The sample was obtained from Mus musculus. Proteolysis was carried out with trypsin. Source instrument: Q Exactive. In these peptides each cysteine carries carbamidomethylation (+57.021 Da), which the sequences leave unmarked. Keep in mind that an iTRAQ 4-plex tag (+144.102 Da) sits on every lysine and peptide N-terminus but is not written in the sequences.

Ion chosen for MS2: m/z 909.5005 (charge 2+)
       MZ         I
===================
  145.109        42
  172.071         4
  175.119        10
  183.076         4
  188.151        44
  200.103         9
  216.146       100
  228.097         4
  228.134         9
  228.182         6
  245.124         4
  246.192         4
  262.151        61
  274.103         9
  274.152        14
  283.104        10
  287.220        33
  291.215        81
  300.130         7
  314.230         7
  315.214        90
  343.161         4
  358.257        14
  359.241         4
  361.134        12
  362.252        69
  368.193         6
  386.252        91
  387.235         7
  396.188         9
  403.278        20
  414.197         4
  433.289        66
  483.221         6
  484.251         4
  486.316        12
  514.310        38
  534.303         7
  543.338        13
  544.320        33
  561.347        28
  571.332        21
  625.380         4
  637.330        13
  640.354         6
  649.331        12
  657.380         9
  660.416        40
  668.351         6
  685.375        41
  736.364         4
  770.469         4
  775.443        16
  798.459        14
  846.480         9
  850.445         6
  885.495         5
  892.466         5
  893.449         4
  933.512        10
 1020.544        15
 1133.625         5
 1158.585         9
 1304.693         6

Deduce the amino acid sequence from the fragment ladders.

Precursor m/z 909.5005, charge 2+, neutral mass 1816.986 Da.

y ions read from the C-terminal end; the starting point is water plus a proton (19.018):
y1 291.215: +272.197 = K(+144.10)
y2 362.252: +71.037 = A
y3 433.289: +71.037 = A
y4 561.347: +128.058 = Q
y5 660.416: +99.069 = V
y6 775.443: +115.027 = D
y7 846.480: +71.037 = A
y8 933.512: +87.032 = S
y9 1020.544: +87.032 = S
y10 1133.625: +113.081 = L/I
y12 1304.693: +171.068 = a gap consistent with G + N
The gap from the last y ion to the whole peptide (MH+) is 513.30, which corresponds to residues left unassigned

b series (read from the N-terminus; start 1.007, a proton):
b1 216.146: +215.139 = A with the terminal +144.10
b2 315.214: +99.068 = V
b3 386.252: +71.038 = A
b4 514.310: +128.058 = Q
b5 571.332: +57.022 = G
b6 685.375: +114.043 = N
b7 798.459: +113.084 = L/I
b8 885.495: +87.036 = S
b 1158.585: +273.090 = residues left unassigned

So the match is AVAQGNLSSADVQAAK, and its mass works out to 1816.989 Da. The mass differences alone cannot distinguish L from I.

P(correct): 99%
What each peak is: b1 216.146, b3 386.252, b2 315.214, y1 291.215, y2 362.252, y3 433.289, a1 188.151, whole tag 145.109, b6 685.375, y5 660.416, b4 514.310, y4-NH3 544.320, a2 287.220, y4 561.347, b5 571.332, y6 775.443, y9 1020.544, a3 358.257, b7 798.459, y4-H2O 543.338, int SSAD 361.134, a4 486.316, y8 933.512, a6 657.380, int SAD 274.103, int AQ 200.103, int NL 228.134, y7 846.480, b11 1158.585, int QGN 300.130, b6-NH3 668.351, y12 1304.693, y10 1133.625, b8 885.495, int ADVQ 414.197, int DVQ 343.161, int GN 172.071, a7 770.469